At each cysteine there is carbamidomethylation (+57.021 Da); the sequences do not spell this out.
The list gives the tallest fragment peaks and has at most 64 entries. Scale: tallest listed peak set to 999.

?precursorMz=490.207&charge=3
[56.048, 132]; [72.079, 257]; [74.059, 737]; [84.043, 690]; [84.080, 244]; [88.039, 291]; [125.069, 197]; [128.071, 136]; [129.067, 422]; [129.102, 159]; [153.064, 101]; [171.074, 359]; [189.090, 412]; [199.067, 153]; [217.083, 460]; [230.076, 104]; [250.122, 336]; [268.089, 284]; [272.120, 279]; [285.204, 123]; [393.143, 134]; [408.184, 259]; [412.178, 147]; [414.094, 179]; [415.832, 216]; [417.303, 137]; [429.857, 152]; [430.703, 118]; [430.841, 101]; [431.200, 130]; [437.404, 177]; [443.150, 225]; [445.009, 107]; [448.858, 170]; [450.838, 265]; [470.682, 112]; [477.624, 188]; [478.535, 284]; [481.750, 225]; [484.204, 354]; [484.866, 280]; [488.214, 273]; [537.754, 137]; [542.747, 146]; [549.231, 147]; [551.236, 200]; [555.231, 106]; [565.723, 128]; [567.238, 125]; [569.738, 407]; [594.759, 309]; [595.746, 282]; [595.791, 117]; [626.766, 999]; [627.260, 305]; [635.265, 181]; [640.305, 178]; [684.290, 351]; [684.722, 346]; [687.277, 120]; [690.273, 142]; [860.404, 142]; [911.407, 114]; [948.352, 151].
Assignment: TDNYDGVHDM[Oxidation]TGK, 0.99
Elemental formula: C59H89N17O25S
Calculated mass: 1467.5936 Da
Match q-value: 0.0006
Species: Haloferax mediterranei
Order taken from the database: G6-H8, D9-G12
Assignments:
- 72.079: Imm-V
- 74.059: y1²⁺
- 84.080: Imm-K-NH3
- 88.039: Imm-D
- 129.102: y1-H2O
- 189.090: a2
- 217.083: b2
- 393.143: internal DNY
- 430.703: y8²⁺
- 431.200: y8²⁺ iso1
- 484.204: precursor-H2O³⁺
- 488.214: y9²⁺
- 549.231: y5-H2O
- 567.238: y5
- 569.738: y10²⁺
- 626.766: y11²⁺
- 640.305: y6-CH4SO
- 684.290: y12²⁺
- 687.277: y6-NH3
- 860.404: y8

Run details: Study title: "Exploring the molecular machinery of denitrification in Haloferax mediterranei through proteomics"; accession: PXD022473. The sample is from Haloferax mediterranei ATCC 33500. Peptides were generated by digestion with trypsin. Precursors were fragmented using CID.